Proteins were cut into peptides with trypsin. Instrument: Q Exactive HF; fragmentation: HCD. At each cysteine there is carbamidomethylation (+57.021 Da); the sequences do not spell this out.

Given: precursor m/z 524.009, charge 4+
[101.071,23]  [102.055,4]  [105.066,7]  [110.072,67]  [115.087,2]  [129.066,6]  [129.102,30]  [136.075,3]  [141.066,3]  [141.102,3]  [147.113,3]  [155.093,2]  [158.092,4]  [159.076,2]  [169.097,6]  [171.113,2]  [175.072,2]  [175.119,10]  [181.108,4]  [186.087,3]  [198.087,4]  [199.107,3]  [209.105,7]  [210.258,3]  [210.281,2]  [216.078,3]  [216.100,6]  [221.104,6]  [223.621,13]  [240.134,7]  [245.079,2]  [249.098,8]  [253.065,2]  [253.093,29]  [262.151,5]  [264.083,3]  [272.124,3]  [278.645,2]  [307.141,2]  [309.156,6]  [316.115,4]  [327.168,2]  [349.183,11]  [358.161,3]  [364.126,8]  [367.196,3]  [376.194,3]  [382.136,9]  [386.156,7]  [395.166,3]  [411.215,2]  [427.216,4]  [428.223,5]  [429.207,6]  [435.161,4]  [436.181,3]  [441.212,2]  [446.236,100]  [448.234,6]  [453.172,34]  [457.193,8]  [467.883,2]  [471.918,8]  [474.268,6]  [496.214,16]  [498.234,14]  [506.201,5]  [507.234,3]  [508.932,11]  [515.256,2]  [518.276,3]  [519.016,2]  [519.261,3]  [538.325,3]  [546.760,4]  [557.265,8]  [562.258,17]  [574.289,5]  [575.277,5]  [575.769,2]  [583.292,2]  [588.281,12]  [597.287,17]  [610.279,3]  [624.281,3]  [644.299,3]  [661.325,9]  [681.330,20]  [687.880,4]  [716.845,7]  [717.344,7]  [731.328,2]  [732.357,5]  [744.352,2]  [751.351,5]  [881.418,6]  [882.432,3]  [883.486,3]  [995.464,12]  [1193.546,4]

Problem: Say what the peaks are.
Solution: 175.119 y1 +R | 262.151 y2 +S | 349.183 y3 +S | 446.236 y4 +P | 223.621 y4++ | 574.289 y5 +Q | 661.325 y6 +S | 732.357 y7 +A | 129.066 b2 +GA | 216.100 b3 +S | 278.645 b6++ +SRP | 744.352 b8 +TS | 881.418 b9 +H | 441.212 b9++ | 995.464 b10 +N | 498.234 b10++ | 546.760 b11++ +P | 1193.546 b12 +T | 597.287 b12++ | 681.330 b14++ +PA | 716.845 b15++ +A | 158.092 y1-NH3 | 428.223 y4-H2O | 429.207 y4-NH3 | 557.265 y5-NH3 | 644.299 y6-NH3 | 882.432 y9-H2O | 198.087 b3-H2O | 588.281 b12-H2O++ | 751.351 b16-H2O++ | 101.071 a2 | 141.066 AS-H2O internal | 141.102 PA-CO internal | 159.076 AS internal | 169.097 PA internal | 171.113 PT-CO internal | 175.072 SS internal | 199.107 PT internal | 240.134 PAA internal | 272.124 PSS internal | 327.168 PAAS internal | 367.196 PTPA internal | 110.072 immonium H | 717.344 b15++ M+1

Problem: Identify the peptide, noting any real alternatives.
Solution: GASSRPTSHNPTPAASQPSSR [near certain]

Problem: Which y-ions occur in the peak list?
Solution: y1, y2, y3, y4, y5, y6 and y7.

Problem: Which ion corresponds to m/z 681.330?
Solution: Ion b14++ is the peak at m/z 681.330: the first 14 residues (GASSRPTSHNPTPA), charge 2+.

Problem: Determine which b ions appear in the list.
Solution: b2, b3, b6, b8, b9, b10, b11, b12, b14 and b15.

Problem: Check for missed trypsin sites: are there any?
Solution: None present.